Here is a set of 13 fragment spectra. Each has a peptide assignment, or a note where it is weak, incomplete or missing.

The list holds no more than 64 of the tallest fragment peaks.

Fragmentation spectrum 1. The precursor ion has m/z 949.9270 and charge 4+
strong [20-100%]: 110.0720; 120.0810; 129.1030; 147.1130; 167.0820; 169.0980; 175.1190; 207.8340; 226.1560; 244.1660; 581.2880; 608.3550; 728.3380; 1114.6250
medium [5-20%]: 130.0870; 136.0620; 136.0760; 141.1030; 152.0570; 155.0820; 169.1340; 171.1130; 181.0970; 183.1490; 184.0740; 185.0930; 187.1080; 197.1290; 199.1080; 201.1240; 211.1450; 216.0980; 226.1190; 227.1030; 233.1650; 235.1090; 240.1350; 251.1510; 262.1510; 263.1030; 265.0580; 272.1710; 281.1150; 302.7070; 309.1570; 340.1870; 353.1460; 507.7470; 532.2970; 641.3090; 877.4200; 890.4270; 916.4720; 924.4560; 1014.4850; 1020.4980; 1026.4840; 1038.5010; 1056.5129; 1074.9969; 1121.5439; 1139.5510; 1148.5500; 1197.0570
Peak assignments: y(1) +K at 147.1130; y(2) +P at 244.1660; y(21)^2 at 1197.0570; b(5) at 641.3090; b(6) +S at 728.3380; b(8) +PV at 924.4560; b(9) +N at 1038.5010; b(10) +T at 1139.5510; y(1)-H2O at 129.1030; y(1)-NH3 at 130.0870; y(2)-H2O at 226.1560; b(9)-H2O at 1020.4980; b(10)-H2O at 1121.5439; a(2) at 233.1650; imm(H) at 110.0720; imm(F) at 120.0810
What it could be: {"IFEHNSPVNTPS(ph)PSAATEEISKNDLES(ph)PERDPK with an M+1 precursor": "about even, 55%", "IFEHNSPVNTPS(ph)PSAATEEIS(ph)KNDLESPERDPK with an M+1 precursor": "less likely, 10%", "IFEHNSPVNTPS(ph)PSAAT(ph)EEISKNDLESPERDPK with an M+1 precursor": "less likely, 10%"}

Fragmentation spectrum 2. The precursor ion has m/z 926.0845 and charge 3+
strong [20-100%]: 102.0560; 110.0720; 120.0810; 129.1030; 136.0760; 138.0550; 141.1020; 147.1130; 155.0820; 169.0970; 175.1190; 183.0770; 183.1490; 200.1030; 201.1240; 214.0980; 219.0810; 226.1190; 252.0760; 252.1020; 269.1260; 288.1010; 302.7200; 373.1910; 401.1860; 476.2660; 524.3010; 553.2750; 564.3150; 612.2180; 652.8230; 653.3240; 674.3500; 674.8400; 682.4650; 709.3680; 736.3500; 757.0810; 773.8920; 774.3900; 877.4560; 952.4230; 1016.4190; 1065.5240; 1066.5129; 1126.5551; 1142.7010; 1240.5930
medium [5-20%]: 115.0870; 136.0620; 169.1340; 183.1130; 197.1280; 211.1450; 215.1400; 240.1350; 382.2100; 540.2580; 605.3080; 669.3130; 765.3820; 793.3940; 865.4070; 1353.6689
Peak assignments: none
What it could be: none found

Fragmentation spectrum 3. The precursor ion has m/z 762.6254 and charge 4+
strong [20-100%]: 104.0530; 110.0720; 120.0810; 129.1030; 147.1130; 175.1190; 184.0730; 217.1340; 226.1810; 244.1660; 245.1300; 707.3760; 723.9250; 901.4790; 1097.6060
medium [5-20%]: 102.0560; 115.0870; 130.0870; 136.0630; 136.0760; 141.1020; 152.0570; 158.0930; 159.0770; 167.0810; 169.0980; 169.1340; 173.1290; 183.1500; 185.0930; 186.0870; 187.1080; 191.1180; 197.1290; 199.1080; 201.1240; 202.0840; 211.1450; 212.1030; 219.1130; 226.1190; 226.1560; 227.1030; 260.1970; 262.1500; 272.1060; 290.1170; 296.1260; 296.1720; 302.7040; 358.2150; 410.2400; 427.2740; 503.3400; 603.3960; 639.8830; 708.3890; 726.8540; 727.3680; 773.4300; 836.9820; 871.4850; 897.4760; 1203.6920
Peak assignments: y(1) +K at 147.1130; y(2) +P at 244.1660; y(11)^2 at 639.8830; y(13)^2 +PA at 723.9250; y(15)^2 +PE at 836.9820; b(2) +AS at 159.0770; b(3) +M at 290.1170; y(1)-H2O at 129.1030; y(1)-NH3 at 130.0870; y(2)-H2O at 226.1560; y(16)-H3PO4^2 at 871.4850; b(3)-H2O at 272.1060; int(PFL) at 358.2150; imm(E) at 102.0560; imm(M) at 104.0530; imm(F) at 120.0810
What it could be: {"ASMMAPFLSSPSS(ph)PEPAPVRPLTENKPK with an M+1 precursor": "more likely than not, 75%", "ASMMAPFLSS(ph)PSSPEPAPVRPLTENKPK with an M+1 precursor": "less likely, 10%"}

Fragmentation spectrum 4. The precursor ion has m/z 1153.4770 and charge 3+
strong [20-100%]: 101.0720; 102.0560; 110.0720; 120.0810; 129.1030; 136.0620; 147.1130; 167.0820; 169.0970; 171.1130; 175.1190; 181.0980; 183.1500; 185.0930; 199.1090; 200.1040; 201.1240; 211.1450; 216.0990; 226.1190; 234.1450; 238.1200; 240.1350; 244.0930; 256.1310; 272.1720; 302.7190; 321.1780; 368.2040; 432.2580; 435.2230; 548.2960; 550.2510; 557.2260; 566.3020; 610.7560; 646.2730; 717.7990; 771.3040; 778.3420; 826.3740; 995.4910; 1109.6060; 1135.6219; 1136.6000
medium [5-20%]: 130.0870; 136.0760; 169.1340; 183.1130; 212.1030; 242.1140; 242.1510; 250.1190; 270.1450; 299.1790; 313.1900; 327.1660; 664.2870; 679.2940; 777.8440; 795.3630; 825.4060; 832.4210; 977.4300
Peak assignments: y(1) +K at 147.1130; y(2) +S at 234.1450; y(3) +S at 321.1780; y(4) +N at 435.2230; y(5) +D at 550.2510; y(6) +E at 679.2940; y(7) +F at 826.3740; b(3) +RAA at 299.1790; b(6) +S(ph)PT at 664.2870; b(9) +PSE at 977.4300; b(11)^2 +NE at 610.7560; b(13)^2 +VD at 717.7990; y(1)-H2O at 129.1030; y(1)-NH3 at 130.0870; b(4)-H3PO4 at 368.2040; b(6)-H3PO4 at 566.3020; b(6)-H2O at 646.2730; int(AGA) at 200.1040; int(IAG) at 242.1510; int(IAGA) at 313.1900; int(PSENE) at 557.2260; imm(E) at 102.0560; imm(F) at 120.0810
What it could be: {"RAAS(ph)PTPSENEVDIAGALFNNDS(ph)DFEDNSSK with an M+1 precursor": "more likely than not, 80%"}

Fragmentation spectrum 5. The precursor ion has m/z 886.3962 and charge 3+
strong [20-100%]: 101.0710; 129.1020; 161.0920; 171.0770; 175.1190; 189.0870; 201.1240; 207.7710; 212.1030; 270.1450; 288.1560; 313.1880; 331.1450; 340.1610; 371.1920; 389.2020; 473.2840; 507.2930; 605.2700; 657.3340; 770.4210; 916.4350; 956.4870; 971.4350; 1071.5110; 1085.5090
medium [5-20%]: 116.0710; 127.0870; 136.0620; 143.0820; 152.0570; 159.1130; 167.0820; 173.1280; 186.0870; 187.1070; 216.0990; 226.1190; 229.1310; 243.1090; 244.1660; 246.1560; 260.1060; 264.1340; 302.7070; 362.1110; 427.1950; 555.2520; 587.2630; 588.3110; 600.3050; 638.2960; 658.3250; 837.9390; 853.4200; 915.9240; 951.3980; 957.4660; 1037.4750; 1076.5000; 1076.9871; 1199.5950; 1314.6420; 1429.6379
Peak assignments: y(1) +R at 175.1190; y(2) +A at 246.1560; y(4) +NL at 473.2840; y(5) +D at 588.3110; b(2) +TS at 189.0870; b(3) +V at 288.1560; b(4) +T at 389.2020; b(6) +PN at 600.3050; y(2)-NH3 at 229.1310; y(6)-H3PO4 at 657.3340; y(7)-H3PO4 at 770.4210; y(9)-H3PO4 at 956.4870; y(10)-H3PO4 at 1071.5110; y(11)-H3PO4 at 1199.5950; y(17)-H3PO4^2 at 915.9240; y(20)-H3PO4^2 at 1085.5090; b(2)-H2O at 171.0770; b(3)-H2O at 270.1450; b(4)-H2O at 371.1920; a(2) at 161.0920; int(SV-CO) at 159.1130; int(VT-CO) at 173.1280; int(SV) at 187.1070; int(VT) at 201.1240; int(PN) at 212.1030; int(QS) at 216.0990; int(NQ) at 243.1090; int(PNQ) at 340.1610; int(PNQS) at 427.1950; int(PNQSQ) at 555.2520; imm(Q) at 101.0710
What it could be: {"TSVTPNQSQSVDDKDADLS(ph)DNLAR with an M+1 precursor": "highly likely, 90%", "TSVTPN(deam)QSQSVDDKDADLS(ph)DNLAR": "less likely, 10%"}

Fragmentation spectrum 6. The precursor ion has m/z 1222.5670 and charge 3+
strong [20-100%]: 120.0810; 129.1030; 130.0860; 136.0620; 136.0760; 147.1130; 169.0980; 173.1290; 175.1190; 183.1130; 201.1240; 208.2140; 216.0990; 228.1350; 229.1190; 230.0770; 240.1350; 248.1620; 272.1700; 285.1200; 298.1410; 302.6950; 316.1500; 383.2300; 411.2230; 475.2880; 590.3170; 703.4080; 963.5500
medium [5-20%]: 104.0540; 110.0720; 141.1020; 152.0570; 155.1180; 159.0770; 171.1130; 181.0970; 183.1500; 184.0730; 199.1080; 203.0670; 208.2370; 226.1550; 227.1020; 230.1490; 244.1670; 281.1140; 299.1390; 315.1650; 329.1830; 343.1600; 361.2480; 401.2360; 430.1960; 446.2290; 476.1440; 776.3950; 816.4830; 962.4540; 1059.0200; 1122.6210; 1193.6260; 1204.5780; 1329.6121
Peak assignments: y(1) +K at 147.1130; y(2) +T at 248.1620; y(3) +I at 361.2480; y(5) +GG at 475.2880; y(6) +D at 590.3170; y(7) +L at 703.4080; y(8) +I at 816.4830; y(9) +F at 963.5500; y(11) +TE at 1193.6260; b(2) +LD at 229.1190; b(3) +S at 316.1500; y(1)-H2O at 129.1030; y(1)-NH3 at 130.0860; y(2)-H2O at 230.1490; y(4)-NH3 at 401.2360; b(3)-H2O at 298.1410; b(4)-H2O at 411.2230; a(2) at 201.1240; int(LG) at 171.1130; int(DS) at 203.0670; int(NT) at 216.0990; int(IN) at 228.1350; int(ND) at 230.0770; int(SIN) at 315.1650; int(GGIT) at 329.1830; int(IND) at 343.1600; int(DSIN) at 430.1960; int(NDMD) at 476.1440; imm(M) at 104.0540; imm(F) at 120.0810
What it could be: {"LDSINDMDLGSIEGNTSKDANNS(ph)TEFILDGGITK with an M+1 precursor": "about even, 40%", "LDSINDMDLGSIEGNTSKDANNST(ph)EFILDGGITK with an M+1 precursor": "less likely, 15%", "LDSINDMDLGS(ph)IEGNTSKDANNSTEFILDGGITK with an M+1 precursor": "less likely, 15%", "LDSINDMDLGSIEGNTS(ph)KDANNSTEFILDGGITK with an M+1 precursor": "less likely, 10%"}

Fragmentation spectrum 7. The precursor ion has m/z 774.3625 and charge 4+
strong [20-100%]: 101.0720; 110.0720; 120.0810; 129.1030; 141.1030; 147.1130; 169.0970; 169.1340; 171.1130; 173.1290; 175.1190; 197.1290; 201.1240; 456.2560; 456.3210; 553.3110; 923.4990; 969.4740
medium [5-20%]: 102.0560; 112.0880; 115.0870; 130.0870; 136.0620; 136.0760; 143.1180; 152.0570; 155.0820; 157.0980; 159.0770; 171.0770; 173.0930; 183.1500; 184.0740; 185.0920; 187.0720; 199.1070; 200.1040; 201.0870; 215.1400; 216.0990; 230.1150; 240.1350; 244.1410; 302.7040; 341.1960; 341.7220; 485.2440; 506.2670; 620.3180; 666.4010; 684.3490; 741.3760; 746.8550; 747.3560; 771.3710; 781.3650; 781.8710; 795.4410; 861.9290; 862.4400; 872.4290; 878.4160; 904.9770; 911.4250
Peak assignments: y(1) +R at 175.1190; y(4) +PPS at 456.2560; y(5) +P at 553.3110; y(6) +L at 666.4010; y(7) +E at 795.4410; y(8) +Q at 923.4990; y(16)^2 at 878.4160; b(2) +RS at 244.1410; y(3)-H2O at 341.1960; y(13)-H2O^2 at 746.8550; y(13)-NH3^2 at 747.3560; b(10)-H3PO4^2 at 506.2670; imm(Q) at 101.0720; imm(E) at 102.0560; imm(H) at 110.0720; imm(R-NH3) at 112.0880; imm(F) at 120.0810
What it could be: {"RSS(ph)KGIVDADTQSSASTDFHQELPPPSR with an M+1 precursor": "more likely than not, 65%", "RS(ph)SKGIVDADTQSSASTDFHQELPPPSR with an M+1 precursor": "less likely, 20%"}

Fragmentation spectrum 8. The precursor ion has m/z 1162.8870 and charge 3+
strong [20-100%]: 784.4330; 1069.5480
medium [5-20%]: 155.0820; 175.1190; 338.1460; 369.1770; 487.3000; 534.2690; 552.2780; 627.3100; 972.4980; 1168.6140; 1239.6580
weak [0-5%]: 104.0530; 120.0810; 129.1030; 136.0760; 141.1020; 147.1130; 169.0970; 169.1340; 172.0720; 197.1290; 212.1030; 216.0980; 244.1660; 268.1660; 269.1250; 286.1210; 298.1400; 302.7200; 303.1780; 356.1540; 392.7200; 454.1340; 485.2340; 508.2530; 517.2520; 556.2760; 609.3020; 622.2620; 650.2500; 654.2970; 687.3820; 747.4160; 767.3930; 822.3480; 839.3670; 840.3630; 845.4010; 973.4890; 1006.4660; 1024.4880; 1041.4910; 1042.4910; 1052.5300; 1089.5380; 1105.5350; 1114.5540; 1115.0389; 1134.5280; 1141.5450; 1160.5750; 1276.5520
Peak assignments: y(1) +R at 175.1190; y(2) +Q at 303.1780; y(4) +AI at 487.3000; y(6) +AE at 687.3820; y(7) +P at 784.4330; y(7)^2 at 392.7200; y(9) +GM at 972.4980; y(10) +P at 1069.5480; y(11) +V at 1168.6140; y(12) +A at 1239.6580; y(35)^3 at 1105.5350; b(2) +NG at 172.0720; b(4) +TT(ph) at 454.1340; b(6) +PV at 650.2500; b(14) at 1276.5520; y(10)-NH3 at 1052.5300; b(4)-H3PO4 at 356.1540; b(6)-H3PO4 at 552.2780; a(6) at 622.2620; int(AP-CO) at 141.1020; int(PG) at 155.0820; int(AP) at 169.0970; int(PV-CO) at 169.1340; int(PV) at 197.1290; int(NT) at 216.0980; int(AVP) at 268.1660; int(PGM) at 286.1210; int(PAE) at 298.1400; int(PAEA) at 369.1770; int(PTSGAA) at 485.2340; imm(M) at 104.0530
What it could be: {"NGTT(ph)PVPTSGAAAAPN(deam)GTGAGSNTLAVPGMPAEAIQR with an M+1 precursor": "more likely than not, 65%", "NGTT(ph)PVPTSGAAAAPNGTGAGSN(deam)TLAVPGMPAEAIQR with an M+1 precursor": "less likely, 15%", "NGTT(ph)PVPTSGAAAAPNGTGAGSNTLAVPGMPAEAIQR with an M+2 precursor": "less likely, 10%"}

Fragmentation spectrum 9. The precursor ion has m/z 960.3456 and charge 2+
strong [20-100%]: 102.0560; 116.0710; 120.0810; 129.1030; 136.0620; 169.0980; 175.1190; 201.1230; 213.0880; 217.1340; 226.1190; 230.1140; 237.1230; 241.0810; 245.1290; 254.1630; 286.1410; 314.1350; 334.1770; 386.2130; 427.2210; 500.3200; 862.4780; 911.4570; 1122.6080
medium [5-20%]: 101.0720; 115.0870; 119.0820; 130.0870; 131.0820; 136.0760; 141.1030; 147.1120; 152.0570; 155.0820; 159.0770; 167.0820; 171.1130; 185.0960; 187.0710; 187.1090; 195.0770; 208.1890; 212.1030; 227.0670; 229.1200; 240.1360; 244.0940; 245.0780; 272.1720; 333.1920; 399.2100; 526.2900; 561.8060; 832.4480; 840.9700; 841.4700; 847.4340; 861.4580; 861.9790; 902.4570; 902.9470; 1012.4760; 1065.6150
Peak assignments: y(2) +FA at 237.1230; y(3) +P at 334.1770; b(2) +VA at 171.1130; imm(E) at 102.0560; imm(F) at 120.0810
What it could be: {"VAGEDES(ph)EGEEEEDPFA with an M+1 precursor": "less likely, 35%"}

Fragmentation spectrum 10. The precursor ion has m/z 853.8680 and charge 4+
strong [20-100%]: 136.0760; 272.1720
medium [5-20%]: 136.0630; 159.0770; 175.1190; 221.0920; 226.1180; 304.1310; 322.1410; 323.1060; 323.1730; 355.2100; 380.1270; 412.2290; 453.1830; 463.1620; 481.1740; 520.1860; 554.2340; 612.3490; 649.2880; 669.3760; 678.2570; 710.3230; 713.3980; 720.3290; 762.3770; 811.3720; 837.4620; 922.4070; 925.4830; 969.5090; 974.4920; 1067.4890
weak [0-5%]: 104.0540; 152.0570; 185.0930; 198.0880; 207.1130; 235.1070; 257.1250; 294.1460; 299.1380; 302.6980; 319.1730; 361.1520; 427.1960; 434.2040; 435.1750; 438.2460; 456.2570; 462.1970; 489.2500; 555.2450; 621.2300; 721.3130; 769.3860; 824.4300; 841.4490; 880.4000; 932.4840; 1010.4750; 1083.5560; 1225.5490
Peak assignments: none
What it could be: not identified

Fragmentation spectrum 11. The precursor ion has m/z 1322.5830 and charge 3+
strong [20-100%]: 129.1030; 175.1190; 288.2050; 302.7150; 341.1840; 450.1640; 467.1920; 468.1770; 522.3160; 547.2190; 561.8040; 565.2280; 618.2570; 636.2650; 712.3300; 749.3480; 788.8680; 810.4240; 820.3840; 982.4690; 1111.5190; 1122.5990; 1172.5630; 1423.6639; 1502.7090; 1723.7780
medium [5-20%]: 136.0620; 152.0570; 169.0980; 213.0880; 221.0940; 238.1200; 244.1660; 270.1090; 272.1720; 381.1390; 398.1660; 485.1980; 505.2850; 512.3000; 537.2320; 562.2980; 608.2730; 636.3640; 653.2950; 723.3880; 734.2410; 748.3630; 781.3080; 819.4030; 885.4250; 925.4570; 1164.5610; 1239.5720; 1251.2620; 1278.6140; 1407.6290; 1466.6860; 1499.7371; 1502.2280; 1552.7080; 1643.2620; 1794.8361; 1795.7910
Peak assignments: y(1) +R at 175.1190; y(2) +I at 288.2050; y(4) +PH at 522.3160; y(5) +N at 636.3640; y(6) +S at 723.3880; y(7) +S at 810.4240; y(8) +D at 925.4570; y(9) +G at 982.4690; y(10) +E at 1111.5190; y(11) +Q at 1239.5720; y(13) +PS at 1423.6639; y(13)^2 at 712.3300; y(14) +E at 1552.7080; y(16) +GN at 1723.7780; y(32)^2 at 1643.2620; y(4)-NH3 at 505.2850; y(23)-H3PO4^2 at 1172.5630; y(25)-H3PO4^2 at 1278.6140; y(29)-H3PO4^2 at 1466.6860; y(30)-H3PO4^2 at 1502.2280; b(3)-NH3 at 270.1090; b(4)-H2O at 398.1660; b(5)-H3PO4 at 485.1980; b(7)-H3PO4 at 653.2950; b(7)-NH3 at 734.2410; int(PA) at 169.0980; int(PD) at 213.0880; int(PDK) at 341.1840
What it could be: {"QGTES(ph)PALATSSTPDKPAS(ph)LAAGNEPSQEGDSSNPHIR with an M+1 precursor": "highly likely, 90%"}

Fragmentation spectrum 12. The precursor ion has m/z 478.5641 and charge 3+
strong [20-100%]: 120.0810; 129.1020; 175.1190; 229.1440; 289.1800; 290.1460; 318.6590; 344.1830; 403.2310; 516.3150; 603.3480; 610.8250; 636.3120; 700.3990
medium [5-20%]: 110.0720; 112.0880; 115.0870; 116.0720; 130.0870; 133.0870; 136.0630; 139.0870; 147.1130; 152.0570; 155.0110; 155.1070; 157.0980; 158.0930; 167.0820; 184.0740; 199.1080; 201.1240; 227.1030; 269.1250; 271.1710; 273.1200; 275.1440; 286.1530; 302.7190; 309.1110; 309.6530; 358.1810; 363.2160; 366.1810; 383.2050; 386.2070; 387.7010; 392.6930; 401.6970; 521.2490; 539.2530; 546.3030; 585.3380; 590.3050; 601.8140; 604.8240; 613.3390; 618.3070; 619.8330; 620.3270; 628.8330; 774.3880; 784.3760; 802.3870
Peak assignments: y(1) +R at 175.1190; y(2) +D at 290.1460; y(3) +L at 403.2310; y(4) +L at 516.3150; y(5) +S at 603.3480; y(6) +P at 700.3990; b(2) +PE at 227.1030; b(3) +R at 383.2050; y(1)-NH3 at 158.0930; y(2)-NH3 at 273.1200; y(3)-NH3 at 386.2070; y(5)-H2O at 585.3380; y(11)-H3PO4^2 at 619.8330; b(3)-NH3 at 366.1810; b(5)-H3PO4^2 at 275.1440; b(6)-H3PO4 at 636.3120; b(6)-H3PO4^2 at 318.6590; a(2) at 199.1080; int(SL) at 201.1240; int(ER) at 286.1530; imm(R-NH3) at 112.0880
What it could be: {"PERPS(ph)SPSLLDR": "about even, 60%", "PERPSS(ph)PSLLDR": "about even, 40%"}

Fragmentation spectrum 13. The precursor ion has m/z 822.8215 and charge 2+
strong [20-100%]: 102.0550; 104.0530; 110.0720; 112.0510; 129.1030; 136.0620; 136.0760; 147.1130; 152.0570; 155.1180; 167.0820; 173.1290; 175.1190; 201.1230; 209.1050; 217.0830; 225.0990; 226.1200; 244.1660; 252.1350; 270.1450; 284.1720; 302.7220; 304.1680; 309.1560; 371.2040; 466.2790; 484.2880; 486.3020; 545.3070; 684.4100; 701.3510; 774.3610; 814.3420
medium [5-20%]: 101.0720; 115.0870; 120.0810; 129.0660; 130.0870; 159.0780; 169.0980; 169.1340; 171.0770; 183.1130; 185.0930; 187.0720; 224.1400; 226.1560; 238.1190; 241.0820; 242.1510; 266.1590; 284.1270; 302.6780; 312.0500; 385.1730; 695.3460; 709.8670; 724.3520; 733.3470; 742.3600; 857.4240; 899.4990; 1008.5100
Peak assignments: y(1) +K at 147.1130; y(2) +H at 284.1720; y(3) +S at 371.2040; y(4) +L at 484.2880; y(6) +SY(ph) at 814.3420; b(2) +IS at 201.1230; y(1)-H2O at 129.1030; y(1)-NH3 at 130.0870; y(2)-H2O at 266.1590; y(4)-H2O at 466.2790; b(2)-H2O at 183.1130; b(3)-H2O at 270.1450; a(2) at 173.1290; imm(M) at 104.0530; imm(H) at 110.0720; imm(Y) at 136.0760
What it could be: {"ISSIS(ph)DM(ox)SY(ph)LSHK with an M+1 precursor": "less likely, 20%", "ISS(ph)IS(ph)DM(ox)SYLSHK with an M+1 precursor": "less likely, 15%", "ISSIS(ph)DM(ox)S(ph)YLSHK with an M+1 precursor": "less likely, 15%", "ISS(ph)ISDM(ox)SY(ph)LSHK with an M+1 precursor": "less likely, 15%"}

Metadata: The biological source of the sample is Neurospora crassa. Peptides were generated by digestion with trypsin. Data were collected on Q Exactive.